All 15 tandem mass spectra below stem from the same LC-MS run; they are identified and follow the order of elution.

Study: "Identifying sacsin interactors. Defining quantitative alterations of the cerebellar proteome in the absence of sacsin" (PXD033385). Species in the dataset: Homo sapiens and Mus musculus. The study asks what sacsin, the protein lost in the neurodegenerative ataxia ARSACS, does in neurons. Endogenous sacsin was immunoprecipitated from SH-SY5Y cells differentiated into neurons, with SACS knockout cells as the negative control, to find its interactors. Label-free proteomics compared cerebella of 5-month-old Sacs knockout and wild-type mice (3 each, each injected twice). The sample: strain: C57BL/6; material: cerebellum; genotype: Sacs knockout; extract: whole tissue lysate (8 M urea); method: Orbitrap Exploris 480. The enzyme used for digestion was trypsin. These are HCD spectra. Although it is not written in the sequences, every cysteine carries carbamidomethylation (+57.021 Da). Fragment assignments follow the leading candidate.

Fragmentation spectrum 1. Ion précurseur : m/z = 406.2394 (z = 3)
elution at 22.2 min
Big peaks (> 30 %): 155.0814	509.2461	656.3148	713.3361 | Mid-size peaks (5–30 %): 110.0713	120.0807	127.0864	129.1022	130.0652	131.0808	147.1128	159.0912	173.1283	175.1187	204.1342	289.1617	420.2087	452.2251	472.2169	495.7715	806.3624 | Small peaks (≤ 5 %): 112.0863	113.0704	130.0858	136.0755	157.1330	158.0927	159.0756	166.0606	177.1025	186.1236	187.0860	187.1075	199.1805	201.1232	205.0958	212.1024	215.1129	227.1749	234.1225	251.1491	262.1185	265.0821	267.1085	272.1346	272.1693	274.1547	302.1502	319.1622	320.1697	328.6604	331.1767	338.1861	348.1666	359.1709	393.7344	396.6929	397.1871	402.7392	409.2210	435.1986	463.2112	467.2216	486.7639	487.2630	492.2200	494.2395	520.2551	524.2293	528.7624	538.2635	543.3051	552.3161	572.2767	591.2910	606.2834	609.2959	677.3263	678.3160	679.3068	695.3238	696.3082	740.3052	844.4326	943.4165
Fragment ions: immonium R-NH3 (112.0863), immonium F (120.0807), y1-H2O (129.1022), y1-NH3 (130.0858), y1 (147.1128), y3++ (187.1075), a2 (199.1805), b2 (227.1749), y6-H2O++ (393.7344), y6++ (402.7392), y8-H2O++ (486.7639), y8-NH3++ (487.2630), y8++ (495.7715), y9-H2O++ (543.3051), y9++ (552.3161)
Proposed peptide: LLADFRKPEK, high
Intensity explained: 14%
Residues the ladder does not order: A3-D4, F5-K7, P8-E9

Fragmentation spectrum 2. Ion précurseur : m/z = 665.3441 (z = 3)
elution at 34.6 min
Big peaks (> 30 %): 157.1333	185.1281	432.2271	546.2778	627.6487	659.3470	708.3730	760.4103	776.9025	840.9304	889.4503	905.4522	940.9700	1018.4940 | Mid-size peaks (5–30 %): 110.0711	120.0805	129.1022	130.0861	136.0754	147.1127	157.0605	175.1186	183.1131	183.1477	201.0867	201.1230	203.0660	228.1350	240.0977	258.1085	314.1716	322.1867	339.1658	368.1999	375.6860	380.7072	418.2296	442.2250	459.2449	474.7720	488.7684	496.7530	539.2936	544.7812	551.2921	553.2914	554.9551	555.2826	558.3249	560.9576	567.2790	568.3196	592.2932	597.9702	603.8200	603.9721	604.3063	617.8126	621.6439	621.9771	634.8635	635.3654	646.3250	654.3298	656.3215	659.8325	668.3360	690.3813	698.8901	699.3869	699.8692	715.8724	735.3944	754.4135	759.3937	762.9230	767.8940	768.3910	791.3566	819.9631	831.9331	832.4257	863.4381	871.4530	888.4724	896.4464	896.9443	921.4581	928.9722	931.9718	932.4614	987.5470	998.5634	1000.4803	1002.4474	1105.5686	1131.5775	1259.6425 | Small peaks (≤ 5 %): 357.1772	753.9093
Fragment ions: immonium H (110.0711), immonium F (120.0805), a2 (157.1333), y1 (175.1186), internal LS-H2O (183.1131), b2 (185.1281), internal AE (201.0867), internal LS (201.1230), internal EQ-H2O (240.0977), internal EQ (258.1085), b3 (314.1716), y2 (322.1867), b6++ (368.1999), y6++ (380.7072), b7++ (432.2271), b4 (442.2250), y3 (459.2449), b8++ (488.7684), b9-NH3++ (544.7812), y4 (546.2778), b9++ (553.2914), y13+++ (560.9576), y14+++ (603.9721), y14+++ iso1 (604.3063), b10++ (617.8126), y15+++ (627.6487), precursor-H2O+++ (659.3470), b11++ (668.3360), y11++ (708.3730), b12-H2O++ (715.8724), b6 (735.3944), b13-H2O++ (759.3937), y6 (760.4103), y12-H2O++ (767.8940), b13++ (768.3910), y12++ (776.9025), y13-H2O++ (831.9331), y13++ (840.9304), y7 (889.4503), y14-H2O++ (896.4464), y14-NH3++ (896.9443), y14++ (905.4522), y15-H2O++ (931.9718), y15-NH3++ (932.4614), y15++ (940.9700), y8-H2O (1000.4803), y8 (1018.4940), b9 (1105.5686), y9 (1131.5775), y10 (1259.6425)
Proposed peptide: LAEQHRQIEETLSHFR, very high
Intensity explained: 73%
Species: Mus musculus
Residues the ladder does not order: none

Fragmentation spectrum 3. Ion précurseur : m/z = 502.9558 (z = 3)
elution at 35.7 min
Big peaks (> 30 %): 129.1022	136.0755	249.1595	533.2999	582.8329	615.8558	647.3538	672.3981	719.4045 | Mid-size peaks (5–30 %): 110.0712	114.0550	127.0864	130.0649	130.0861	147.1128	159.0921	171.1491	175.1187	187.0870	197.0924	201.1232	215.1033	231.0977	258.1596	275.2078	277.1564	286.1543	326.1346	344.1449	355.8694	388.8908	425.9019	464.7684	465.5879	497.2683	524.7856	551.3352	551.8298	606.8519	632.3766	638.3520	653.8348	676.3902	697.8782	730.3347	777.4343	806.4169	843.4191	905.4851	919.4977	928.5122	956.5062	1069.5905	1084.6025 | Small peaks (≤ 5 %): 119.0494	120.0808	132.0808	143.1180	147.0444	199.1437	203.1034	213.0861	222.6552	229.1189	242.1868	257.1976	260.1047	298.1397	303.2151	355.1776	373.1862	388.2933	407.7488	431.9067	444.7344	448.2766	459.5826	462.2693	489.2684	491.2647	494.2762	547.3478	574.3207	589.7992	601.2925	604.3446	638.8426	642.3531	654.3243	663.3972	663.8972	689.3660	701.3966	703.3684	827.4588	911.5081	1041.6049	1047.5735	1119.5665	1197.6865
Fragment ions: y1-H2O (129.1022), y1-NH3 (130.0861), immonium Y (136.0755), y1 (147.1128), a2 (249.1595), y2-H2O (257.1976), y2 (275.2078), b2 (277.1564), y3 (388.2933), y9++ (551.3352), y10-H2O++ (606.8519), y10++ (615.8558), y11-H2O++ (663.3972), y11-H2O++ iso1 (663.8972), y11++ (672.3981), b9 (1119.5665)
Proposed peptide: YLESRVEEIIKK, very high
Intensity explained: 33%
Species: Mus musculus
Residues the ladder does not order: S4-I9
Probably mixed in: VWSVASTVR (2+), giving y1 (175.1187), b2 (286.1543), b3 (373.1862), y4 (462.2693), y6 (632.3766), y7 (719.4045), y8 (905.4851)

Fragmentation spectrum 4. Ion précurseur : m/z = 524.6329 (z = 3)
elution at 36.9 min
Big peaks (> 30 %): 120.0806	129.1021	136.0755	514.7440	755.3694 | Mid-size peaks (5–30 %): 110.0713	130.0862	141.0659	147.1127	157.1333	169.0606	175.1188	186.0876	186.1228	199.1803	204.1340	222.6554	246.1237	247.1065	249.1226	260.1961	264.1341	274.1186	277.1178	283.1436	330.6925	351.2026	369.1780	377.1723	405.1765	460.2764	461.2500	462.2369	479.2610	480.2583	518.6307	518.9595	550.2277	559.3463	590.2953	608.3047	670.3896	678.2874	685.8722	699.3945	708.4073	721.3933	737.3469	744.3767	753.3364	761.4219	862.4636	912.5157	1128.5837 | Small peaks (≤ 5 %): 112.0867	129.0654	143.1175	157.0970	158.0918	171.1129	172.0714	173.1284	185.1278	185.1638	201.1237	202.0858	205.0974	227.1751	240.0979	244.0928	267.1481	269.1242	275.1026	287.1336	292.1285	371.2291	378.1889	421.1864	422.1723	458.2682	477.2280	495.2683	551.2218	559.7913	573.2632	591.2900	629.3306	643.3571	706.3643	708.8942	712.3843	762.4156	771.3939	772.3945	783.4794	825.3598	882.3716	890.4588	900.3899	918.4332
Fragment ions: immonium R-NH3 (112.0867), a2 (157.1333), y1-NH3 (158.0918), y1 (175.1188), b2 (185.1278), y3++ (222.6554), y5++ (330.6925), y8++ (495.2683), precursor-H2O+++ (518.6307), precursor-NH3+++ (518.9595), y9++ (559.7913), y10-NH3++ (629.3306), y5-NH3 (643.3571), b6 (670.3896), y11-NH3++ (685.8722), b12++ (699.3945), y12-NH3++ (721.3933), y6-NH3 (772.3945), b7 (783.4794), b8 (912.5157), b10 (1128.5837)
Proposed peptide: LAIRESIESEIRR, very high
Intensity explained: 17%
Species: Homo sapiens
Residues the ladder does not order: L1-A2, I3-R4, S9-E10, I11-R12

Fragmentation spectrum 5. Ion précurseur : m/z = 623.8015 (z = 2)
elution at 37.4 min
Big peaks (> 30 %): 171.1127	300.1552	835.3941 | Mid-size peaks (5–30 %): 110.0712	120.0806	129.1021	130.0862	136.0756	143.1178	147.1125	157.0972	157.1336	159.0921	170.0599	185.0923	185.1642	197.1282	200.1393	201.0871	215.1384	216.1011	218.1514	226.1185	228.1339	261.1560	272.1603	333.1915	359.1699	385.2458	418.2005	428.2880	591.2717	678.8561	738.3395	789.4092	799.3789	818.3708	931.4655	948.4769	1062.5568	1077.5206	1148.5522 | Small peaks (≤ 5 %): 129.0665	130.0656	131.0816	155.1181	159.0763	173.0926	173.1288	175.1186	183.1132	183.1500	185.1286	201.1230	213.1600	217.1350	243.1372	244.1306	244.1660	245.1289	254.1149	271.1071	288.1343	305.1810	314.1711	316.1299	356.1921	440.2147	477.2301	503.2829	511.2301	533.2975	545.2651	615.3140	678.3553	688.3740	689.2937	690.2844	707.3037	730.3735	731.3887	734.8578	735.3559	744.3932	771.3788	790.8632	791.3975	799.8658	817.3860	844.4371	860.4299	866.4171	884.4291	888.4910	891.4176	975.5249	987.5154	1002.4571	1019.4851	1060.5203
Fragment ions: y1-H2O (129.1021), y1-NH3 (130.0862), y1 (147.1125), immonium W (159.0921), y2-NH3 (244.1306), y2 (261.1560), a2 (288.1343), b2 (316.1299), a3 (359.1699), y4 (503.2829), y6 (731.3887), y7 (860.4299), y8 (931.4655), y9 (1060.5203)
Proposed peptide: WEAEEVELNK, high
Intensity explained: 14%
Species: Mus musculus
Residues the ladder does not order: E5-V6, E7-L8

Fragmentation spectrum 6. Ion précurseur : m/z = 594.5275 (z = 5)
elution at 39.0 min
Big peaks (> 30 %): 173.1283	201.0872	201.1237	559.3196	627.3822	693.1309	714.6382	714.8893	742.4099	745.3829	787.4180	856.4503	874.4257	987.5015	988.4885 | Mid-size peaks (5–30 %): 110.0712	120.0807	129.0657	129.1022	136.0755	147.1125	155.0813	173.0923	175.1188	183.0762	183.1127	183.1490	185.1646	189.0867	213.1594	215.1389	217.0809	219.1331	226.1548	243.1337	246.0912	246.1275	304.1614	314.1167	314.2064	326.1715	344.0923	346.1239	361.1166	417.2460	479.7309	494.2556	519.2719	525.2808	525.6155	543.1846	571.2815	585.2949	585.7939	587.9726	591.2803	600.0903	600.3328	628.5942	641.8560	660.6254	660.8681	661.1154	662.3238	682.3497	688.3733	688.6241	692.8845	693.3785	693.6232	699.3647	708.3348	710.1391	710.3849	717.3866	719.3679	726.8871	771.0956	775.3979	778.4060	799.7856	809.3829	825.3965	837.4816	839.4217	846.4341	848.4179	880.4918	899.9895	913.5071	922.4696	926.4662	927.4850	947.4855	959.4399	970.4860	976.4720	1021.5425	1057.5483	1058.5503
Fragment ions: immonium H (110.0712), a2 (173.1283), y1 (175.1188), b2-H2O (183.1127), b2 (201.1237), internal VIT (314.2064), internal PID (326.1715), internal SEE (346.1239), y13+++ (525.2808), y13+++ iso1 (525.6155), y4 (571.2815), y15+++ (600.3328), y11++ (682.3497), y5 (708.3348), y13-H2O++ (778.4060), y13++ (787.4180), y21+++ (799.7856), y6 (809.3829), y22+++ (837.4816), y23+++ (880.4918), y15++ (899.9895), y7 (922.4696), y8 (1021.5425)
Proposed peptide: LSEELSGGRLKPKPIDVQVITHHMQR, very high
Intensity explained: 23%
Residues the ladder does not order: L1-S2, S6-K11, P12-K13, P14-I15, D16-Q18, H23-Q25
Probably mixed in: EAMNDPLLER (2+), giving b2 (201.0872), y2 (304.1614), y3 (417.2460), y5 (627.3822), y6 (742.4099), y7 (856.4503)

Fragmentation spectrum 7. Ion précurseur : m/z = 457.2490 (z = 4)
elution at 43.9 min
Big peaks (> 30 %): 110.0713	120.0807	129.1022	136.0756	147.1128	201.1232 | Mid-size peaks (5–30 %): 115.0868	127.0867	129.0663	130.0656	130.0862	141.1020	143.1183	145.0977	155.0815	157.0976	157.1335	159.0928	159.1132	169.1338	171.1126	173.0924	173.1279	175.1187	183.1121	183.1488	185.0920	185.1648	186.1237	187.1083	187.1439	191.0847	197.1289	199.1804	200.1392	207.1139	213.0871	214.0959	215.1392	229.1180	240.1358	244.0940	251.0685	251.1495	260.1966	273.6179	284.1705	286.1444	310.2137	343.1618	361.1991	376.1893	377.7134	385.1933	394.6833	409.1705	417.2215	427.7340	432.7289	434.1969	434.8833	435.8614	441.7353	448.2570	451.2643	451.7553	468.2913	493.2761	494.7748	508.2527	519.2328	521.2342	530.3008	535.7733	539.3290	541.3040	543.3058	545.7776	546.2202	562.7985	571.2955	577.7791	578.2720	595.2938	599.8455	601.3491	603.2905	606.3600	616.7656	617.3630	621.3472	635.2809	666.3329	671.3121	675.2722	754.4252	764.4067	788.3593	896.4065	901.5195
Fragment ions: immonium H (110.0713), y1-H2O (129.1022), y1-NH3 (130.0862), immonium Y (136.0756), y1 (147.1128), y2 (284.1705), b7-H2O++ (376.1893), b7++ (385.1933), b8-H2O++ (432.7289), b8++ (441.7353), y4-NH3 (451.2643), y4 (468.2913), b10++ (562.7985)
Proposed peptide: RASMVHSLIEAYALHK, high
Intensity explained: 28%
Residues the ladder does not order: R1-S7, I9-E10, A11-Y12, A13-L14
Probably mixed in: HLEIIYAINQR (3+), giving y1 (175.1187), b2 (251.1495), y3 (417.2215), b4 (493.2761), y4 (530.3008), b5 (606.3600), y6 (764.4067)

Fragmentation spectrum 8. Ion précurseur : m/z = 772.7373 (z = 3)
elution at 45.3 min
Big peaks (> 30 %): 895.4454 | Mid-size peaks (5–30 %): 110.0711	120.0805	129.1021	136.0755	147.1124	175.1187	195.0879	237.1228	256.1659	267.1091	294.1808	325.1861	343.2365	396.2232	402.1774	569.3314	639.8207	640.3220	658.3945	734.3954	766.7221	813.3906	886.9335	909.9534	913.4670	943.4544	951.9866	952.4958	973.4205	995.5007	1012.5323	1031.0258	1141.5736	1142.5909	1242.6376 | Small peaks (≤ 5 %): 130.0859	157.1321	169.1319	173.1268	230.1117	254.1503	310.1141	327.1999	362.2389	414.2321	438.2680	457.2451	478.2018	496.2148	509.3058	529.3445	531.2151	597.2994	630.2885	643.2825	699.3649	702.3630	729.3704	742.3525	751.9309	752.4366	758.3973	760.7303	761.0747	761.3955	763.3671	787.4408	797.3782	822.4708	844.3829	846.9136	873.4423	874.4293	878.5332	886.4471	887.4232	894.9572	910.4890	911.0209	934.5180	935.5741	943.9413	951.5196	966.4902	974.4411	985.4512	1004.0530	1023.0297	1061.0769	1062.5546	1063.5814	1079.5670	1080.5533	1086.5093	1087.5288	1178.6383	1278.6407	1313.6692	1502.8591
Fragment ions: immonium F (120.0805), y1 (175.1187), internal PVG (254.1503), b3 (256.1659), b4 (327.1999), b5-H2O (396.2232), b5 (414.2321), b6-H2O (509.3058), y6-NH3 (597.2994), precursor-H2O+++ (766.7221), y16++ (797.3782), y17++ (846.9136), y18-H2O++ (886.4471), y18-NH3++ (886.9335), y18++ (895.4454), y9-H2O (910.4890), y19++ (951.9866), y19++ iso1 (952.4958), y20++ (995.5007), y10-NH3 (1012.5323), b22++ (1023.0297), y21++ (1031.0258), b23-H2O++ (1062.5546)
Proposed peptide: AAIASIPVGSFESGTTGRPGSTPR, high
Intensity explained: 35%
Species: Mus musculus
Residues the ladder does not order: A1-I3, G9-T22
Probably mixed in: TYHEVVDEIYFK (2+), giving y1 (147.1124), y2 (294.1808), b3 (402.1774), y3 (457.2451), b4 (531.2151), b5 (630.2885), b7 (844.3829), y7 (913.4670), b8 (973.4205), b9 (1086.5093), y9 (1141.5736), y10 (1278.6407)

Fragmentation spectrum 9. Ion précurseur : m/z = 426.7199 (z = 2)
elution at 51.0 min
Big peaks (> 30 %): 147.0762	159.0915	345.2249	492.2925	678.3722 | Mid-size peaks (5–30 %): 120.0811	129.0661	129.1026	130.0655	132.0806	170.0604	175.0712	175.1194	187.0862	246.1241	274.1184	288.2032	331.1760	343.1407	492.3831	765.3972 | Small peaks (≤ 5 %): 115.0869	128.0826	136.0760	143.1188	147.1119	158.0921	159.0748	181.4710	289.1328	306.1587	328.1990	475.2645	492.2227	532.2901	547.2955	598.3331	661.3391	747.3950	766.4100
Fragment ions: immonium F (120.0811), a2 (147.0762), y1-NH3 (158.0921), immonium W (159.0915), b2 (175.0712), y1 (175.1194), internal SW-CO (246.1241), internal SW (274.1184), y2 (288.2032), y3-NH3 (328.1990), y5-NH3++ (331.1760), b3-H2O (343.1407), y3 (345.2249), y4-NH3 (475.2645), y4 (492.2925), y5-NH3 (661.3391), y5 (678.3722), y6-H2O (747.3950), y6 (765.3972)
Proposed peptide: SSWFGLR, very high
Intensity explained: 81%
Residues the ladder does not order: none

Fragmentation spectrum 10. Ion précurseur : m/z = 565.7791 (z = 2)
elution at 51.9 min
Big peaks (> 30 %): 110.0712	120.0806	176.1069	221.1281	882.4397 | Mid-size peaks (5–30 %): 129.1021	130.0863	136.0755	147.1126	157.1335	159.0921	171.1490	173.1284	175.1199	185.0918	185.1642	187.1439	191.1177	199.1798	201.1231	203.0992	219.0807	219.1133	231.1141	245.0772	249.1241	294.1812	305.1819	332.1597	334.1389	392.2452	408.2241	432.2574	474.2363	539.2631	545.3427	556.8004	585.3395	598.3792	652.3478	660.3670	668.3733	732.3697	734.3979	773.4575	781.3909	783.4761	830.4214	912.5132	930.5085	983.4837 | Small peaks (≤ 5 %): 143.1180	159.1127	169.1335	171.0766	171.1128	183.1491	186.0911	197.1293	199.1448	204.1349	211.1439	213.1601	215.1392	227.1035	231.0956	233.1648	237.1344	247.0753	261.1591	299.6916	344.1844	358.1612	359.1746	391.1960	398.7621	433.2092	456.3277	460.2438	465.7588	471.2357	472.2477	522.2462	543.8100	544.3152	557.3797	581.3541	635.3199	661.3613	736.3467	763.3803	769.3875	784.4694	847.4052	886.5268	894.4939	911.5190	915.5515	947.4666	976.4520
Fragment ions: immonium F (120.0806), y1-H2O (129.1021), y1-NH3 (130.0863), y1 (147.1126), a2 (221.1281), b2-H2O (231.1141), b2 (249.1241), y2 (294.1812), b3-H2O (332.1597), internal TEL (344.1844), internal LMN (359.1746), y6++ (391.1960), y3 (408.2241), y7-NH3++ (433.2092), y4 (539.2631), y5-NH3 (635.3199), y5 (652.3478), y6-H2O (763.3803), y6 (781.3909), y7 (882.4397), y8 (983.4837)
Proposed peptide: FTTELMNFK, very high
Intensity explained: 43%
Residues the ladder does not order: none
Probably mixed in: EDLIDLGVTR (2+), giving y1 (175.1199), b2 (245.0772), b3 (358.1612), y4 (432.2574), y5 (545.3427), y6 (660.3670)

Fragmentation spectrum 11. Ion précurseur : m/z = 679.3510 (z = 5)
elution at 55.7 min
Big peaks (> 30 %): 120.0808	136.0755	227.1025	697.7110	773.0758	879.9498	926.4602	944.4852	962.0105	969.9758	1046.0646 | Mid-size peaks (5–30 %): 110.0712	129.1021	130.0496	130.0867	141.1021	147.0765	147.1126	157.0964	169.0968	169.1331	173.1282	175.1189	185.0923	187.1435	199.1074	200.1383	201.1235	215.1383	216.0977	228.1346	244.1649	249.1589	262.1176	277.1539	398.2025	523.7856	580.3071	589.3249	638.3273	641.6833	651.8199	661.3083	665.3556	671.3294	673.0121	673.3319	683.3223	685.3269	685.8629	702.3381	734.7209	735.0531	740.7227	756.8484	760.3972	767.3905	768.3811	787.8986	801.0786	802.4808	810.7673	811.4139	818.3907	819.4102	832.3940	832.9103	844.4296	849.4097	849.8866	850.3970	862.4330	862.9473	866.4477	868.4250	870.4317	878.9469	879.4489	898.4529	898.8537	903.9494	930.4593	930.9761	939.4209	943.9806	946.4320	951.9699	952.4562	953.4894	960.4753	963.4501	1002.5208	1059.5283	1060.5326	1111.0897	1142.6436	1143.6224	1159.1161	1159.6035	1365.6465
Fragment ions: immonium F (120.0808), y1 (175.1189), b2 (216.0977), b4-H2O (398.2025), y5 (589.3249), y11++ (638.3273), y17+++ (641.6833), y18+++ (665.3556), y12-H2O++ (685.8629), y19+++ (697.7110), b7 (702.3381), y20+++ (740.7227), y21+++ (773.0758), y22+++ (810.7673), b8-NH3 (832.3940), b8 (849.4097), b9-NH3 (946.4320), y17-NH3++ (953.4894), y17++ (962.0105), b9 (963.4501), y19++ (1046.0646), y21++ (1159.1161)
Proposed peptide: SQSLTNAFNLPEPAPPRPSLSQDEVKAETIR, high
Intensity explained: 33%
Residues the ladder does not order: S1-Q2, S3-A7, P15-L20, S21-K26, A27-I30

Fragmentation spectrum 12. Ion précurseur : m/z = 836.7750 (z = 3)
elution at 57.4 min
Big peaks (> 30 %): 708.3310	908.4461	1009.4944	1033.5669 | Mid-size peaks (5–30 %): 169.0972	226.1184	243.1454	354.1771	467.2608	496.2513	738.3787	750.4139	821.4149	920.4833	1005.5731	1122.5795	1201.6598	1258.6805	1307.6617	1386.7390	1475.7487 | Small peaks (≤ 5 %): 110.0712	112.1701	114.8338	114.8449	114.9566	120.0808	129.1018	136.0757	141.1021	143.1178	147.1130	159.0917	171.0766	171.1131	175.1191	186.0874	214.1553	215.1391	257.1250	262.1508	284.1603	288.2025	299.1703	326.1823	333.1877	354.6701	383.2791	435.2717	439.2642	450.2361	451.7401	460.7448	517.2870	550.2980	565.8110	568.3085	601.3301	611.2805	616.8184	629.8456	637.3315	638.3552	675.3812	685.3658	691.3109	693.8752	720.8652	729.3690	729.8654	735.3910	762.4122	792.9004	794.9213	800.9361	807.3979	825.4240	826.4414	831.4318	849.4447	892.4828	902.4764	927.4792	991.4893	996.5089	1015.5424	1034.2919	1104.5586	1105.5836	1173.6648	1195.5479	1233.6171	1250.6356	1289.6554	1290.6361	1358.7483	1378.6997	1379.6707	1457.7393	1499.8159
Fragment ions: immonium Y (136.0757), internal PA-CO (141.1021), internal PA (169.0972), y1 (175.1191), internal GQ (186.0874), internal LT (215.1391), internal PAG (226.1184), internal AGQ (257.1250), y2 (262.1508), internal GQL (299.1703), y3 (333.1877), internal PAGQ (354.1771), y6++ (354.6701), b3 (383.2791), b8-H2O++ (451.7401), b8++ (460.7448), internal PAGQL (467.2608), y4 (496.2513), b9++ (517.2870), b10++ (565.8110), internal PAGQLT (568.3085), b11++ (601.3301), y5 (611.2805), y11-H2O++ (616.8184), b12++ (629.8456), b5 (675.3812), b13-NH3++ (685.3658), y6-NH3 (691.3109), b13++ (693.8752), y6 (708.3310), y14-H2O++ (729.3690), y14-NH3++ (729.8654), y14++ (738.3787), b14++ (750.4139), b6 (762.4122), y15++ (794.9213), b15++ (800.9361), y7 (821.4149), b7-H2O (831.4318), b7 (849.4447), b17-NH3++ (892.4828), b8-H2O (902.4764), y8 (908.4461), b8 (920.4833), y9-H2O (991.4893), a9 (1005.5731), y9 (1009.4944), b9 (1033.5669), y10-H2O (1104.5586), y10 (1122.5795), a11 (1173.6648), b11 (1201.6598), y11-NH3 (1233.6171), y11 (1250.6356), b12 (1258.6805), y12-H2O (1289.6554), y12-NH3 (1290.6361), y12 (1307.6617), a13 (1358.7483), y13 (1378.6997), b13 (1386.7390), y14-H2O (1457.7393), y14 (1475.7487), b14 (1499.8159)
Proposed peptide: LLRYESSALPAGQLTSLPDYASR, very high
Intensity explained: 88%
Species: Mus musculus
Residues the ladder does not order: L1-R3, Y4-E5

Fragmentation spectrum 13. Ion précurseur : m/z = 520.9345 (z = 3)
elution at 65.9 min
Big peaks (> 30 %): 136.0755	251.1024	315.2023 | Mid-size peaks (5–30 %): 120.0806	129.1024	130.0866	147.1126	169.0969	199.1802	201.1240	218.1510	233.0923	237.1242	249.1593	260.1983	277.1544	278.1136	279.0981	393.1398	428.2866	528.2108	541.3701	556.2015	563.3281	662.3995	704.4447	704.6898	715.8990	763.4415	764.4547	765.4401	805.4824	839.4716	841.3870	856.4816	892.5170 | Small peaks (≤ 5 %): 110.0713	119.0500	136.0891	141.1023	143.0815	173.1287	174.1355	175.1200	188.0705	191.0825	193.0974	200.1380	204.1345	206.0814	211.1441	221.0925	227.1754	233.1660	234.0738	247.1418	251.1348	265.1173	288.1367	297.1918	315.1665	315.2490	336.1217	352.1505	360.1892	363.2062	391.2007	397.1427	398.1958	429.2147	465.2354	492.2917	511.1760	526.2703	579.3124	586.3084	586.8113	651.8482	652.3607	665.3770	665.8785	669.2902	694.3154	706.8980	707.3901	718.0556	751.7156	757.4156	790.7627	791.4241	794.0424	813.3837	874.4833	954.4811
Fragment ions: y1-H2O (129.1024), y1-NH3 (130.0866), immonium Y (136.0755), internal PA-CO (141.1023), y1 (147.1126), internal PA (169.0969), internal YG-CO (193.0974), internal IL-CO (199.1802), y2-H2O (200.1380), y2-NH3 (201.1240), internal LP (211.1441), y2 (218.1510), internal YG (221.0925), internal IL (227.1754), internal TY-CO (237.1242), internal YL-CO (249.1593), a2 (251.1024), internal TY (265.1173), internal YL (277.1544), internal YGG (278.1136), b2 (279.0981), y3-H2O (297.1918), y3 (315.2023), b3 (336.1217), internal STY (352.1505), internal GGYL (391.2007), b4 (393.1398), y4 (428.2866), internal YLST (465.2354), a5 (528.2108), y5 (541.3701), b5 (556.2015), b6 (669.2902), y6 (704.4447), y7 (805.4824), y8 (892.5170)
Proposed peptide: DYGGYLSTYILPAK, very high
Intensity explained: 65%
Residues the ladder does not order: D1-Y2

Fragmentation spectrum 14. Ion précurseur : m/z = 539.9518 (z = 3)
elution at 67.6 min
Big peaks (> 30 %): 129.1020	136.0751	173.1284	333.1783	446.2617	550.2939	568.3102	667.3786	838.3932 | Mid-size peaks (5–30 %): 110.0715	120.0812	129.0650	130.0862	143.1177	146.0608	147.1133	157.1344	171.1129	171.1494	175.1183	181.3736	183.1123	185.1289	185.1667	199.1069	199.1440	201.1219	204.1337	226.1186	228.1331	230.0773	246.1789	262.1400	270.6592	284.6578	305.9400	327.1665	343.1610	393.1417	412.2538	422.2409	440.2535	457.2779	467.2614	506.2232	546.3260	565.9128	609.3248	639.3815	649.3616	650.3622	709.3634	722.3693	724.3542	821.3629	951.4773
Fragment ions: internal AG (129.0650), y1-H2O (129.1020), y1-NH3 (130.0862), immonium Y (136.0751), y1 (147.1133), internal LA-CO (157.1344), a2 (171.1129), internal LA (185.1289), b2 (199.1069), internal PAG (226.1186), internal QV (228.1331), internal ND (230.0773), y2 (262.1400), b4 (327.1665), y3 (333.1783), internal LND (343.1610), internal NDY (393.1417), a5 (412.2538), b5-H2O (422.2409), b5 (440.2535), y4 (446.2617), internal PAGLQ (467.2614), internal LNDY (506.2232), b6-H2O (550.2939), b6 (568.3102), y5 (609.3248), a7 (639.3815), b7-H2O (649.3616), b7 (667.3786), y6 (724.3542), y7-NH3 (821.3629), y7 (838.3932), y8 (951.4773)
Proposed peptide: TPAGLQVLNDYLADK, very high
Intensity explained: 73%
Residues the ladder does not order: T1-P2, A3-G4

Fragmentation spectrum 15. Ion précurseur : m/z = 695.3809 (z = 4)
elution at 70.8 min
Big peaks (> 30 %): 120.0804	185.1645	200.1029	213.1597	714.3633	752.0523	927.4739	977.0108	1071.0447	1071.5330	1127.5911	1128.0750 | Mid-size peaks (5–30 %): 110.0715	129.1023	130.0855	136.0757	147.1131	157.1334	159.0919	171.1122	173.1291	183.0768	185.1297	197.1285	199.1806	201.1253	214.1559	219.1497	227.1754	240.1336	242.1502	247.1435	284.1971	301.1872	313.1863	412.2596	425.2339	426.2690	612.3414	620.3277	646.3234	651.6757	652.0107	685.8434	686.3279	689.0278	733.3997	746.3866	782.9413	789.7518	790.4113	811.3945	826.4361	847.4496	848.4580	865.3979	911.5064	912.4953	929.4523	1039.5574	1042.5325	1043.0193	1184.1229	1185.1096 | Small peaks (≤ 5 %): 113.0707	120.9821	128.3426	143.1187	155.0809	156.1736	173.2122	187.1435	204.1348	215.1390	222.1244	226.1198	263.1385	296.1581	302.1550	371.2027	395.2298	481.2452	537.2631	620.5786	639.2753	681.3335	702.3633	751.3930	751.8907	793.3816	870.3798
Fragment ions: immonium H (110.0715), immonium Y (136.0757), internal LG-CO (143.1187), internal LA-CO (157.1334), internal LG (171.1122), internal LA (185.1297), a2 (185.1645), internal LL-CO (199.1806), internal AQ (200.1029), y2-H2O (201.1253), b2 (213.1597), internal QL-CO (214.1559), internal PQ (226.1198), internal LL (227.1754), internal QL (242.1502), b3 (284.1971), internal LGM (302.1550), internal LAQ (313.1863), b4-NH3 (395.2298), b4 (412.2596), internal LAQL (426.2690), y16+++ (651.6757), y16+++ iso1 (652.0107), y18+++ (714.3633), y12++ (733.3997), y19+++ (752.0523), y13++ (782.9413), y20+++ (789.7518), y14++ (847.4496), y7 (848.4580), y15++ (927.4739), y16++ (977.0108), y17++ (1042.5325), y18++ (1071.0447), y19++ (1127.5911), y20++ (1184.1229)
Proposed peptide: VLAQLLGMVCEVRPQVHPNYRVTV, very high
Intensity explained: 61%
Species: Mus musculus
Residues the ladder does not order: V1-L2, R13-H17, P18-V24